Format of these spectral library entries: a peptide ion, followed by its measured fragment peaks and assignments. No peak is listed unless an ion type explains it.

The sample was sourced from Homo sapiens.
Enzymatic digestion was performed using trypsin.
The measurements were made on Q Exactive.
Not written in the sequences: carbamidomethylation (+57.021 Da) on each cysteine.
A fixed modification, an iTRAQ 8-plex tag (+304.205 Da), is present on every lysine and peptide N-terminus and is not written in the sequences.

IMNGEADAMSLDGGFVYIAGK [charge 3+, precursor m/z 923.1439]
102.055 25 immonium E
104.053 53 immonium M
136.076 73 immonium Y
305.208 53 cleaved tag
418.293 86 b1
451.316 100 y1
508.336 82 y2
549.333 31 b2
579.374 73 y3
692.463 31 y4
855.518 44 y5
954.584 21 y6
1035.500 24 b7
1106.547 30 b8
Certainty: secure, 99%

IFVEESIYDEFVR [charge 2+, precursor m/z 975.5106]
102.055 6 immonium E
136.076 22 immonium Y
158.092 8 y1-NH3
175.119 45 y1
183.113 6 int(SI-H2O)
201.122 5 int(SI)
229.118 7 int(VE)
245.076 6 int(DE)
259.091 11 int(EE)
277.117 7 int(EF)
390.298 22 a1
418.293 100 b1
421.256 18 y3
537.371 12 a2
550.298 62 y4
565.362 30 b2
664.426 11 b3
665.322 5 y5
793.468 6 b4
828.384 9 y6
922.514 5 b5
941.479 5 y7
1028.502 18 y8
1157.554 12 y9
1286.592 17 y10
1385.657 15 y11
1532.723 32 y12
Certainty: secure, 99%

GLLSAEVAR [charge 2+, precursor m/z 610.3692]
102.055 10 immonium E
112.087 12 immonium R-NH3
158.092 26 y1-NH3
175.119 100 y1
229.131 13 y2-NH3
288.118 9 int(SAE)
345.224 24 y3
362.231 43 b1
447.321 15 a2
475.316 27 b2
545.305 8 y5
588.401 13 b3
632.335 17 y6
675.431 10 b4
745.421 20 y7
858.505 11 y8
875.513 19 b6
Certainty: secure, 99%

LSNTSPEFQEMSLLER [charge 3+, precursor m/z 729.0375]
101.071 19 immonium Q
102.055 23 immonium E
175.119 93 y1
417.246 18 y3
418.294 100 b1
505.326 21 b2
617.363 39 y5
619.370 39 b3
702.407 23 b4-H2O
720.417 18 b4
748.403 42 y6
789.438 27 b5-H2O
807.448 33 b5
877.445 41 y7
1005.507 24 y8
1033.546 23 b7
1152.586 22 y9
Certainty: secure, 99%